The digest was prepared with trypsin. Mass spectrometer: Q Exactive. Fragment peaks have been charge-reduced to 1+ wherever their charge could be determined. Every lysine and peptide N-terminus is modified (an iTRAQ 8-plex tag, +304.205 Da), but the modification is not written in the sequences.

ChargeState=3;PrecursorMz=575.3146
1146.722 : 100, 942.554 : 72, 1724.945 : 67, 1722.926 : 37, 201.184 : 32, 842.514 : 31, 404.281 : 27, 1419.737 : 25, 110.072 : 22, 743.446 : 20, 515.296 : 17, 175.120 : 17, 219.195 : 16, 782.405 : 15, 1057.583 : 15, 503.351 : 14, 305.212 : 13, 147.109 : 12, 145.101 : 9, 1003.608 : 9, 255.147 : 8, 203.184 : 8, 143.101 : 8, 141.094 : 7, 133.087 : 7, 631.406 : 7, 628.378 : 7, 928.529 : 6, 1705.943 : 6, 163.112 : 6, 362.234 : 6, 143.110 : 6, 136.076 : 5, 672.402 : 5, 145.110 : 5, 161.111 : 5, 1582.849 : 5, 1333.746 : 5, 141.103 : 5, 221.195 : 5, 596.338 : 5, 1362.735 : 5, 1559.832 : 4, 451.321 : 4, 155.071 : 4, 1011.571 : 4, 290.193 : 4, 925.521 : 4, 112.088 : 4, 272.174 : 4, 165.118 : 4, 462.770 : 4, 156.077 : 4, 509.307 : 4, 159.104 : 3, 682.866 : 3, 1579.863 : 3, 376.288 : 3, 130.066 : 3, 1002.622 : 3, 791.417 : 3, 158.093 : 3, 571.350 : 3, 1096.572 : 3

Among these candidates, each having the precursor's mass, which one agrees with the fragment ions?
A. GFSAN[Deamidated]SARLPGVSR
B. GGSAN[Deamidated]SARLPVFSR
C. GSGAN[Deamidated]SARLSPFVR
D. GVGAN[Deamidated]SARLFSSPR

GFSAN[Deamidated]SARLPGVSR, candidate A. Matched ions (b and y): 11 for A, 3 for B, 3 for C and 5 for D.

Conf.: very high
Fragment matches: 942.554 [y(9)], 515.296 [y(5)], 175.120 [y(1)], 782.405 [b(5)], 1057.583 [y(10)], 305.212 [intact tag], 628.378 [y(6)], 362.234 [b(1)], 596.338 [b(3)], 1362.735 [y(13)], 925.521 [y(9)-NH3], 112.088 [imm R-NH3], 462.770 [y(9)-H2O 2+], 509.307 [b(2)], 158.093 [y(1)-NH3], 1096.572 [b(8)]